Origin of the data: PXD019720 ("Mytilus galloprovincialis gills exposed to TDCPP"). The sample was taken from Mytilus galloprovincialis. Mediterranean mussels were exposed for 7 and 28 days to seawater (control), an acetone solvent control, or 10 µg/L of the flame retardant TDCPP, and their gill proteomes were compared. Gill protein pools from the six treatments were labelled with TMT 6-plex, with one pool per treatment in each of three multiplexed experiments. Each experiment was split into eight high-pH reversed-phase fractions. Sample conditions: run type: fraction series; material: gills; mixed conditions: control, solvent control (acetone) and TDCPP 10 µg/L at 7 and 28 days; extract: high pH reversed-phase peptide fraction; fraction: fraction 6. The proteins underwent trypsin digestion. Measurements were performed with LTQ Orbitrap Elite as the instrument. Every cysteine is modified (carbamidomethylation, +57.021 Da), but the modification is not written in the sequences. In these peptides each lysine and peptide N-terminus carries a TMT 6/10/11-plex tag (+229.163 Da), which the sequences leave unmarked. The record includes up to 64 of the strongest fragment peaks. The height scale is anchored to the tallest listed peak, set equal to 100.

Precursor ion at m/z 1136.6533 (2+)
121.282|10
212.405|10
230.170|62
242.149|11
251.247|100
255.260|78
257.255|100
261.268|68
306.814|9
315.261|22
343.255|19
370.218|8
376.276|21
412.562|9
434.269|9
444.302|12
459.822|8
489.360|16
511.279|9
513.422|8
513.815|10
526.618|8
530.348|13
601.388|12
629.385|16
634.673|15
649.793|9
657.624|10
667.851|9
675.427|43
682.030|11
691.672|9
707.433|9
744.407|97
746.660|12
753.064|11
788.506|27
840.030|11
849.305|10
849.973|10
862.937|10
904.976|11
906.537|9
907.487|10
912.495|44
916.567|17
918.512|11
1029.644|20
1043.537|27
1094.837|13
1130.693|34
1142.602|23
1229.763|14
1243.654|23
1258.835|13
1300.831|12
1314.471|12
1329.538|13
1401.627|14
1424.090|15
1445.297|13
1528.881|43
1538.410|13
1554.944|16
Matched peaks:
376.276,y1
489.360,y2
675.427,y4
788.506,y5
916.567,y6
1029.644,y7
1130.693,y8
1229.763,y9
1528.881,y12
343.255,b1
444.302,b2
629.385,b4
744.407,b5
912.495,b7
1043.537,b8
1142.602,b9
1243.654,b10
315.261,a1
530.348,a3
601.388,a4
230.170,cleaved tag
Interpretation: ITNADPAMVTIQLGELK 99%
Chemical formula: C95[13C]8H176N22[15N]2O30S; Precursor error: +0.3 ppm; From protein: Winged helix-turn-helix domain-containing protein (MGAL_10B088903, A0A8B6G020); Organism: Mytilus galloprovincialis; Measured neutral mass: 2271.292 Da; Order not shown by the fragments: N3-A4, P6-A7, G14-E15